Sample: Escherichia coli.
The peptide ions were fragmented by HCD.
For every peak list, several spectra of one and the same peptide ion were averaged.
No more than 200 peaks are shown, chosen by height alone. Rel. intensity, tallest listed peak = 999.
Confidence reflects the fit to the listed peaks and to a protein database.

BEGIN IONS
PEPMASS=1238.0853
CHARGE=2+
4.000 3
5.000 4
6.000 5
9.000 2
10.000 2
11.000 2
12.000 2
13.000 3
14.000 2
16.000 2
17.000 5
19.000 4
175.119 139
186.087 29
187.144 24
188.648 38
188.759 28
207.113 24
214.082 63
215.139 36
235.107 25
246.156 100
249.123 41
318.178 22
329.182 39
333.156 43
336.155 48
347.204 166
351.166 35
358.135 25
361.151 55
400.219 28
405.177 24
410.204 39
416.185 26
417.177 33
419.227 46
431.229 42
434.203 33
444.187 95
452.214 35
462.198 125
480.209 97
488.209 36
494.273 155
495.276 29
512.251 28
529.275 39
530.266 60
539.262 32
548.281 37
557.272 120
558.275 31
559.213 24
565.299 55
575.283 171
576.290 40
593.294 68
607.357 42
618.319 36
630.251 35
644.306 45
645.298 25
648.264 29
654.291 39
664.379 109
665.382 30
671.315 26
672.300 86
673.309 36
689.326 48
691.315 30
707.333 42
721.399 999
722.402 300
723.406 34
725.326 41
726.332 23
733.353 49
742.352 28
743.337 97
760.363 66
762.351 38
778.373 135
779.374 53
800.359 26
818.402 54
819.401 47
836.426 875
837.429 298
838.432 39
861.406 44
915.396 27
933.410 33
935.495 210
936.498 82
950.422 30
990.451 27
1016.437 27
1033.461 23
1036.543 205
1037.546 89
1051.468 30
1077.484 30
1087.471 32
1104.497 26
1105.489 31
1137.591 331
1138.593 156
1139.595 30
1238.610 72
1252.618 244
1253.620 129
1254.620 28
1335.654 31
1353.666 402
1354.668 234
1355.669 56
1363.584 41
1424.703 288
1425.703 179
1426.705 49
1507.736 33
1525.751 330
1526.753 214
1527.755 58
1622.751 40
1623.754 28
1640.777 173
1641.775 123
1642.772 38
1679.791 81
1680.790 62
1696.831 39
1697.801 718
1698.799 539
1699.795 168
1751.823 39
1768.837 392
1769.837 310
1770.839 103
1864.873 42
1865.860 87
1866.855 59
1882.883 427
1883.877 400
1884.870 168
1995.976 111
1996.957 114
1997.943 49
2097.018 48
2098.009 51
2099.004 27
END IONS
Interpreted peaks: 175.119 (y1), 246.156 (y2), 347.204 (y3), 494.273 (y4), 607.357 (y5), 664.379 (y6), 721.399 (y7), 836.426 (y8), 935.495 (y9), 1036.543 (y10), 1137.591 (y11), 1252.618 (y12), 1353.666 (y13), 1424.703 (y14), 1525.751 (y15), 1640.777 (y16), 1697.801 (y17), 1768.837 (y18), 1882.883 (y19), 1995.976 (y20), 2097.018 (y21), 480.209 (b5), 593.294 (b6), 707.333 (b7), 778.373 (b8), 950.422 (b10), 1051.468 (b11), 1335.654 (y13-18), 1507.736 (y15-18), 1679.791 (y17-18), 1751.823 (y18-17), 1864.873 (y19-18), 1865.860 (y19-17), 214.082 (b3-18), 361.151 (b4-18), 462.198 (b5-18), 575.283 (b6-18), 689.326 (b7-18), 760.363 (b8-18), 1033.461 (b11-18), 1104.497 (b12-18), 1105.489 (b12-17), 452.214 (a5), 565.299 (a6), 186.087 (int. NA), 187.144 (int. TL-28), 207.113 (int. SF-28), 215.139 (int. TL), 235.107 (int. SF), 249.123 (int. FT), 318.178 (int. GLF), 329.182 (int. TLN), 336.155 (int. SFT), 358.135 (int. NAGD), 400.219 (int. TLNA), 419.227 (int. GLFT), 495.276 (y4 isotope), 576.290 (b6-18 isotope), 665.382 (y6 isotope), 722.402 (y7 isotope), 723.406 (y7 2nd isotope), 779.374 (b8 isotope), 837.429 (y8 isotope), 838.432 (y8 2nd isotope), 936.498 (y9 isotope), 1037.546 (y10 isotope), 1138.593 (y11 isotope), 1139.595 (y11 2nd isotope), 1253.620 (y12 isotope), 1254.620 (y12 2nd isotope), 1354.668 (y13 isotope), 1355.669 (y13 2nd isotope), 1425.703 (y14 isotope), 1426.705 (y14 2nd isotope), 1526.753 (y15 isotope), 1527.755 (y15 2nd isotope), 1641.775 (y16 isotope), 1642.772 (y16 2nd isotope), 1680.790 (y17-18 isotope), 1698.799 (y17 isotope), 1699.795 (y17 2nd isotope), 1769.837 (y18 isotope), 1770.839 (y18 2nd isotope), 1866.855 (y19-17 isotope), 1883.877 (y19 isotope), 1884.870 (y19 2nd isotope), 1996.957 (y20 isotope), 1997.943 (y20 2nd isotope), 2098.009 (y21 isotope), 2099.004 (y21 2nd isotope)
Match: GSSFTLNAGDTATDTTVN[+0.9840]GGLFTAR 99%
Mods: deamidation on N18
Elemental formula: C104H163N29O41
Theoretical neutral mass: 2474.1561 Da
Bond coverage: 21 of 24
Source protein: Antigen 43 (flu, P39180)
Residues: 420-444
Taxon: Escherichia coli
Stretches of unproven order: G1-F4